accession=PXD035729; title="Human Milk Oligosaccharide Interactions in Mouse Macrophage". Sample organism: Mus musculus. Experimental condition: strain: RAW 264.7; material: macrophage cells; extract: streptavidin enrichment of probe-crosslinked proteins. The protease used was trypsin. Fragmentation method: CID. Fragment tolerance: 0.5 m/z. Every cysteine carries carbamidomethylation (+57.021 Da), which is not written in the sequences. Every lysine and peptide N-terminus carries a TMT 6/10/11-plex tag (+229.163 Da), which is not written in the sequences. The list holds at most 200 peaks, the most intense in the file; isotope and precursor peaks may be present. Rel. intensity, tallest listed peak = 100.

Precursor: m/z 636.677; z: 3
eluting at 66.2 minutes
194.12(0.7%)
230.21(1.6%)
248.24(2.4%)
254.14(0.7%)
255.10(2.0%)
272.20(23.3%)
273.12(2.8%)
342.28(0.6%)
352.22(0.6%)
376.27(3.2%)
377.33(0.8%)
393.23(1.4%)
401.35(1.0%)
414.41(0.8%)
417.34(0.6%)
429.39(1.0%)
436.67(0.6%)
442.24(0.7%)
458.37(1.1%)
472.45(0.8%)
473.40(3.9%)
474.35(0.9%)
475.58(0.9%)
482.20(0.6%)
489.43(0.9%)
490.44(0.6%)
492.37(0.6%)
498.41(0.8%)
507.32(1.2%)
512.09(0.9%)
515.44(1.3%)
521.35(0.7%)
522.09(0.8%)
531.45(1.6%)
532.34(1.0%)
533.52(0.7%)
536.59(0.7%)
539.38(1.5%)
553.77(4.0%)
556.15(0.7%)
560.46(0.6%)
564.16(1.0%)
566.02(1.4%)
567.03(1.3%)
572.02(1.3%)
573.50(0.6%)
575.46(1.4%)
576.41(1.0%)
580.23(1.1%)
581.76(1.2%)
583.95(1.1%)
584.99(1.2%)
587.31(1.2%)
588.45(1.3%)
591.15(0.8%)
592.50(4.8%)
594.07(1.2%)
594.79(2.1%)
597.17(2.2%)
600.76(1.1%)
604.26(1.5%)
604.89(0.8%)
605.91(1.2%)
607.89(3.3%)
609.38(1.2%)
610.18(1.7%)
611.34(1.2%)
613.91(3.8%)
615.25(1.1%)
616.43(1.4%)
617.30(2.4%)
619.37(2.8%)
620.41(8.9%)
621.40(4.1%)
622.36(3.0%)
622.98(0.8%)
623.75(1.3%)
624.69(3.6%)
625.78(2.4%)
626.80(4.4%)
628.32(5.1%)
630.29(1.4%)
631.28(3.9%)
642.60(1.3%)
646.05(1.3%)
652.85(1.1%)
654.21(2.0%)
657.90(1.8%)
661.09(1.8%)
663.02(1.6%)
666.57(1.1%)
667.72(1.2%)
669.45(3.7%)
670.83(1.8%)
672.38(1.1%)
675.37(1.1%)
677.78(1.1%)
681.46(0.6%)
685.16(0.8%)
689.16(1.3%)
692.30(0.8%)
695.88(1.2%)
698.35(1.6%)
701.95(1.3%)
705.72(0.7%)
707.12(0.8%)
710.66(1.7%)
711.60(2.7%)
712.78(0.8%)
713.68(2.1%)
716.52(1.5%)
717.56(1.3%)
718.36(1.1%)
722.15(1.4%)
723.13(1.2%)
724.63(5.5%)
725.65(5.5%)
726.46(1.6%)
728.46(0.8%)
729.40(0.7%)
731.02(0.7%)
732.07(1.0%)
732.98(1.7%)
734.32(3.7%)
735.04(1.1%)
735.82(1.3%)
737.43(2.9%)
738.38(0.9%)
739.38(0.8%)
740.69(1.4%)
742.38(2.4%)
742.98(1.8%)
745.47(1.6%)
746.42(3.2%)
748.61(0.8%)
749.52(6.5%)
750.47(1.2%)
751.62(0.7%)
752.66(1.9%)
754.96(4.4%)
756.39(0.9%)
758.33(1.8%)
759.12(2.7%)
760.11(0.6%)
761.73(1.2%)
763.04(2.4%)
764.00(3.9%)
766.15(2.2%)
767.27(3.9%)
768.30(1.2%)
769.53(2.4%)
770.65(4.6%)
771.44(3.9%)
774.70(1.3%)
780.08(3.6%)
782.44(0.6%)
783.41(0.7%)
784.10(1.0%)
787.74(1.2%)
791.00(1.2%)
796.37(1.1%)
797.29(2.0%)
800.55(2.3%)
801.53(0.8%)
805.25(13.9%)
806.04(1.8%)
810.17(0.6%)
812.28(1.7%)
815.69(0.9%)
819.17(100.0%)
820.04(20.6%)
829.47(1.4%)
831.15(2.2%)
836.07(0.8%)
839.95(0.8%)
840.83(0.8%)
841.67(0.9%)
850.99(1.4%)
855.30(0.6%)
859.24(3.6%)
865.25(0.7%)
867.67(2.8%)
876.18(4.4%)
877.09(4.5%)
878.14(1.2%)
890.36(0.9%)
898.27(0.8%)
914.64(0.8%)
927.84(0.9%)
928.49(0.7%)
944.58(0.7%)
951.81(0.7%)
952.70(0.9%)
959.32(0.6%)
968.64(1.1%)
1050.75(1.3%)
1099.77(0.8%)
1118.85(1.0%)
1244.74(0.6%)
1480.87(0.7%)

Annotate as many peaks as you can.
272.20 y_2 +PR, 628.32 y_6, 620.41 y_12++, 770.65 b_4, 592.50 b_8++, 819.17 b_13++, 867.67 b_14++ +P

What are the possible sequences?
YFETAVSRPGLGEPR - 95%

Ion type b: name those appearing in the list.
b4, b8, b13 and b14.

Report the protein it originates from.
H-2 class I histocompatibility antigen, L-D alpha chain (H2-L, P01897), residues 31 to 45 (not unique: other genes encoding it, 9).